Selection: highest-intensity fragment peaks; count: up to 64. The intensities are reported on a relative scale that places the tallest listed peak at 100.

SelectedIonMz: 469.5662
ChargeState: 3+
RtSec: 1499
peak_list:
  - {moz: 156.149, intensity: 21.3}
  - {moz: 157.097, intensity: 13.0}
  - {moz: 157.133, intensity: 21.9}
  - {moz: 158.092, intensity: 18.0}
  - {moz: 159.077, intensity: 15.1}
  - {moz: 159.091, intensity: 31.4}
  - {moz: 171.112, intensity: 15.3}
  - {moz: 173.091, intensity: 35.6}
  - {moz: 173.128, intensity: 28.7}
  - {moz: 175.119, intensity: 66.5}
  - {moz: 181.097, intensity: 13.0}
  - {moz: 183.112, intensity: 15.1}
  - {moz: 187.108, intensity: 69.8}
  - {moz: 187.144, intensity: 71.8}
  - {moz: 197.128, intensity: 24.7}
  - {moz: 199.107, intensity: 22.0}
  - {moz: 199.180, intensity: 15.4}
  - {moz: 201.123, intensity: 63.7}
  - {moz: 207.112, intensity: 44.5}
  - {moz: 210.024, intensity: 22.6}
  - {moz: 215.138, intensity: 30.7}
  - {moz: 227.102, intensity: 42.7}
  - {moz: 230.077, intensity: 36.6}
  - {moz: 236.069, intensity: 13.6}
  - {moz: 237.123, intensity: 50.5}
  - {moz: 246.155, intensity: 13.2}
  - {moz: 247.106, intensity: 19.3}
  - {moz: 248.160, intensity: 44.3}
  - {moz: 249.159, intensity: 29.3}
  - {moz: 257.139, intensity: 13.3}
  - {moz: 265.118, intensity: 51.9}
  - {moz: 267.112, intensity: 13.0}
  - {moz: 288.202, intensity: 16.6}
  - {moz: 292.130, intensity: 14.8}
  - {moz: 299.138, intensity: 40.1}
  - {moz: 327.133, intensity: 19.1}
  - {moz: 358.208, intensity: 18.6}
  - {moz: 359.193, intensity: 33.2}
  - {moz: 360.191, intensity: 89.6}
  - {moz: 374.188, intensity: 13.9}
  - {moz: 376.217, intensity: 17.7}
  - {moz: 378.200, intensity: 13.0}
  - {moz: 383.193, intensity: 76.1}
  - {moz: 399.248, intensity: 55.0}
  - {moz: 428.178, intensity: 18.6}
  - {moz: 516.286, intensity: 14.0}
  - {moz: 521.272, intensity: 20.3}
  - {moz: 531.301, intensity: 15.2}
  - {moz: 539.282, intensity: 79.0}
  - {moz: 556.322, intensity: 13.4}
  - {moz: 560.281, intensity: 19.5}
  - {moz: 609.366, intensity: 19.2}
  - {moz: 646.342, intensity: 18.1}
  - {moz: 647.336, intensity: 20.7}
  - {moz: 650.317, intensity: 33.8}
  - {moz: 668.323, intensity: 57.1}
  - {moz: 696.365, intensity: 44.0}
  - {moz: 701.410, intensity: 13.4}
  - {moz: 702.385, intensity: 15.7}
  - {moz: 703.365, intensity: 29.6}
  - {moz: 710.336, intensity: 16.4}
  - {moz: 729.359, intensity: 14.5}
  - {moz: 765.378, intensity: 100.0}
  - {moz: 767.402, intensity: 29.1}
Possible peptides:
1. LTYYTPEYQTK | 99%
PTMs: none
Error: +0.2 ppm
Bond coverage: 7 of 10
Peak annotations:
187.144,a2
197.128,b2-H2O
215.138,b2
248.160,y2
358.208,y3-H2O
359.193,y3-NH3
360.191,b3-H2O
374.188,y6-H2O^2+
376.217,y3
378.200,b3
383.193,y6^2+
428.178,int(TYY)
521.272,y4-H2O
539.282,y4
650.317,y5-H2O
668.323,y5
765.378,y6

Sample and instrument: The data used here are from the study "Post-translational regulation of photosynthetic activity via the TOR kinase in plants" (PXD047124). Sampled organism(s): Nicotiana benthamiana. Proteolytic enzyme: trypsin. Measured on Q Exactive (HCD).